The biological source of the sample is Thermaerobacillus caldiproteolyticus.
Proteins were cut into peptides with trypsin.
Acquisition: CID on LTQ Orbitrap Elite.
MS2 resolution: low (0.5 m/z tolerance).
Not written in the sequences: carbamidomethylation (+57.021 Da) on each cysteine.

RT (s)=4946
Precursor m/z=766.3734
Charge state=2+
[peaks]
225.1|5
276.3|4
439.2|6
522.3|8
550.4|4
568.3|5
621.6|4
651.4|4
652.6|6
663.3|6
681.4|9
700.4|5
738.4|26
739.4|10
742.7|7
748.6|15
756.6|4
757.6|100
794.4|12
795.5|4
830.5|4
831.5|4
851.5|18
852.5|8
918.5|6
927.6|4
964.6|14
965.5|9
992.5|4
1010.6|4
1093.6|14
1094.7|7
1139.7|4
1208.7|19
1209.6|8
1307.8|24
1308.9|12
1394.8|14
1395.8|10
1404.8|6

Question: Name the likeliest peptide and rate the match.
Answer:
1. HSVDELLSEEFAR (99%)

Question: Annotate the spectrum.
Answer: 757.6 [prec-H2O²⁺]; 738.4 [y6]; 1307.8 [y11]; 1208.7 [y10]; 851.5 [y7]; 964.6 [y8]; 1394.8 [y12]; 1093.6 [y9]; 1308.9 [y11 isotope]; 794.4 [b7]; 739.4 [y6 isotope]; 1395.8 [y12 isotope]; 681.4 [b6]; 965.5 [y8 isotope]; 522.3 [y4]; 1209.6 [y10 isotope]; 852.5 [y7 isotope]; 1094.7 [y9 isotope]; 663.3 [b6-H2O]; 439.2 [b4]; 568.3 [b5]; 225.1 [b2]; 651.4 [y5]; 795.5 [b7 isotope]; 550.4 [b5-H2O]; 1139.7 [b10]; 1010.6 [b9]; 992.5 [b9-H2O]